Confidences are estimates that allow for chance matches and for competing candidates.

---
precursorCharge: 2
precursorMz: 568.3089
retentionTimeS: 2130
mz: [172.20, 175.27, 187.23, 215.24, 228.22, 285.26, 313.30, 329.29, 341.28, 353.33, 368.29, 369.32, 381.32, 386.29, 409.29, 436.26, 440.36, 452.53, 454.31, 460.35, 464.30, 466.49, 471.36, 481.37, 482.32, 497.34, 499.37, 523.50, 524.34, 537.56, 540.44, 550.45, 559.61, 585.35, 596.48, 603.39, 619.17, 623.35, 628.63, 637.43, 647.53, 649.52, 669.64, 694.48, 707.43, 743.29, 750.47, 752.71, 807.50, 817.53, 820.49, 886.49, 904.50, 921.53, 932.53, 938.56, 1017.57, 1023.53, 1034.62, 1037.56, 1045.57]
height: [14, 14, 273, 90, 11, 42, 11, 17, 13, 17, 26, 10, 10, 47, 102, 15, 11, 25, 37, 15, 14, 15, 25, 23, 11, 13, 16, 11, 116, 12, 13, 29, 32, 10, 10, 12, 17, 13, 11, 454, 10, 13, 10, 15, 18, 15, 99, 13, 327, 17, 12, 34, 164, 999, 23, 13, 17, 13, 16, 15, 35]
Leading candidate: TLNGIIDSFR
Conf.: 0.99
Modifications: none; Molecular formula: C50H82N14O16; Theoretical neutral mass: 1134.6033 Da; Share of listed intensity explained: 79%; Observed mass: 1134.603 Da; Order not fixed by the main ion series: T1-L2, S8-R10
Fragment ions: a2 (187.23), b2 (215.24), b4-H2O (368.29), b4 (386.29), y3 (409.29), y8-H2O^2+ (452.53), a5 (471.36), b5-H2O (481.37), y4 (524.34), precursor-H2O^2+ (559.61), y5 (637.43), y6 (750.47), y7 (807.50), y8-NH3 (904.50), y8 (921.53)

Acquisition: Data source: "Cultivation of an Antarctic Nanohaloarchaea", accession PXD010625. Cell pellet bead-beaten in RIPA buffer; proteins separated on 3-8% Tris-acetate gel, silver-stained, sliced by size range, reduced, alkylated, trypsin-digested in gel; nanoLC-MS/MS on Orbitrap Fusion Lumos. Recorded for this sample: run type: fraction series; organism: Candidatus Nanohaloarchaeum antarcticus with Halorubrum lacusprofundi (enrichment co-culture); material: cells (whole cell protein extract); extract: SDS-PAGE gel slice, in-gel trypsin digest; fraction: gel slice 52-95 kDa. The sample was digested using trypsin. Instrument used: Orbitrap Fusion Lumos. Fragment m/z values are accurate only to about 0.5.